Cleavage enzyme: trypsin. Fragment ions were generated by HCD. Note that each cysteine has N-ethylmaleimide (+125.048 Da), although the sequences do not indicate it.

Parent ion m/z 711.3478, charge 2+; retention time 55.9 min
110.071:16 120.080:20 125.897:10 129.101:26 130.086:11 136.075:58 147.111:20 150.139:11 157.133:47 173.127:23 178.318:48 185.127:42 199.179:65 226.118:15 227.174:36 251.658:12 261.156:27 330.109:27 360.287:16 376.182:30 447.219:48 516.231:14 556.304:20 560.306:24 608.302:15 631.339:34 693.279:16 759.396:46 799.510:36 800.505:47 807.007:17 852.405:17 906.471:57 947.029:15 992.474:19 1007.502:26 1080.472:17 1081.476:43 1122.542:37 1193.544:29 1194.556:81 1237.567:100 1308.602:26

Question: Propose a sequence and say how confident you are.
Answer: {"LADDTFQALADNK": "99%"}

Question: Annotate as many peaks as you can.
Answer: 147.111 [y1]; 261.156 [y2]; 376.182 [y3]; 447.219 [y4]; 560.306 [y5]; 631.339 [y6]; 759.396 [y7]; 906.471 [y8]; 1007.502 [y9]; 1122.542 [y10]; 1237.567 [y11]; 1308.602 [y12]; 185.127 [b2]; 516.231 [b5]; 129.101 [y1-H2O]; 130.086 [y1-NH3]; 157.133 [a2]; 120.080 [Imm-F]